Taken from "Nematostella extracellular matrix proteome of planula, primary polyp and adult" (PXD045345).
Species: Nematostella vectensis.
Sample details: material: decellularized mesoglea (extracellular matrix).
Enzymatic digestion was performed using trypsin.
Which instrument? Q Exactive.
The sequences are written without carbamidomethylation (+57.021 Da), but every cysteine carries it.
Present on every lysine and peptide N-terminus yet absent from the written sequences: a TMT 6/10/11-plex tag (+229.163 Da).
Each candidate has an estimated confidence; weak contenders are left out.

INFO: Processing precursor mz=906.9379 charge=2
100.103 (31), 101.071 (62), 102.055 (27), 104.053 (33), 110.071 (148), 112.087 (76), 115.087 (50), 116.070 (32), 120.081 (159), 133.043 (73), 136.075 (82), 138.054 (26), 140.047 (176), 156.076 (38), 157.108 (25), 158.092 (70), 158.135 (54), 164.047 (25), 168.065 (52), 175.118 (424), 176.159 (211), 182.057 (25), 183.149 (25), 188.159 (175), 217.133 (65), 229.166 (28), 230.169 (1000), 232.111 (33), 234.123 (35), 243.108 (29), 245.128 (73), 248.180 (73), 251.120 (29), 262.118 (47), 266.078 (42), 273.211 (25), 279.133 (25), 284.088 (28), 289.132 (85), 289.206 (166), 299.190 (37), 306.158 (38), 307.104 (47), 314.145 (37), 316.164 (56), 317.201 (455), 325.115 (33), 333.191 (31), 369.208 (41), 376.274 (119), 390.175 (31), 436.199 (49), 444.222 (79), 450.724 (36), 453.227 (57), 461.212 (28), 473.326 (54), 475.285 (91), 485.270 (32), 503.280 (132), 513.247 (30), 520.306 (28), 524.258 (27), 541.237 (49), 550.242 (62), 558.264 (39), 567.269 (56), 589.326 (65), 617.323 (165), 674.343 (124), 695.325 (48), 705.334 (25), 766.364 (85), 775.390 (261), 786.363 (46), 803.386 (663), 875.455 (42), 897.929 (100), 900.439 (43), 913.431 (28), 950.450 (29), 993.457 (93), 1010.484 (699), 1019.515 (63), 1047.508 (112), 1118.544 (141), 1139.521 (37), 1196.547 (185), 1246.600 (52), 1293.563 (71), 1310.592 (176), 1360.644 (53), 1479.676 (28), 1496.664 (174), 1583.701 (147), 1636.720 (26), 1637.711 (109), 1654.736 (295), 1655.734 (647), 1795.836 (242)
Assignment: SWNGEPFAQNFMR
Confidence in the match: high, 99%
Runners-up: -
Modifications: only the fixed ones; Monoisotopic mass: 1811.8616 Da; Mass error: -0.2 ppm; Bonds covered: 12 of 12; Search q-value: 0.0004; Source protein: Fibronectin type-III domain-containing protein (NEMVEDRAFT_v1g242265, A7S1W3); Organism: Nematostella vectensis; Order not fixed by the main ion series: none
Fragment ions:
101.071  imm Q
102.055  imm E
104.053  imm M
112.087  imm R-NH3
120.081  imm F
157.108  y1-H2O
158.092  y1-NH3
175.118  y1
217.133  int PF-CO
230.169  whole tag
234.123  int NF-CO
243.108  int QN
245.128  int PF
262.118  int NF
289.132  y2-NH3
289.206  a1
306.158  y2
314.145  int AQN
316.164  int PFA
317.201  b1
390.175  int QNF
436.199  y3-NH3
444.222  int PFAQ
453.227  y3
461.212  int FAQN
475.285  a2
485.270  b2-H2O
503.280  b2
550.242  y4-NH3
558.264  int PFAQN
567.269  y4
589.326  a3
617.323  b3
674.343  b4
695.325  y5
705.334  int PFAQNF
766.364  y6
775.390  a5
786.363  b5-NH3
803.386  b5
897.929  precursor-H2O++
900.439  b6
913.431  y7
993.457  y8-NH3
1010.484  y8
1019.515  a7
1047.508  b7
1118.544  b8
1139.521  y9
1196.547  y10
1246.600  b9
1293.563  y11-NH3
1310.592  y11
1360.644  b10
1496.664  y12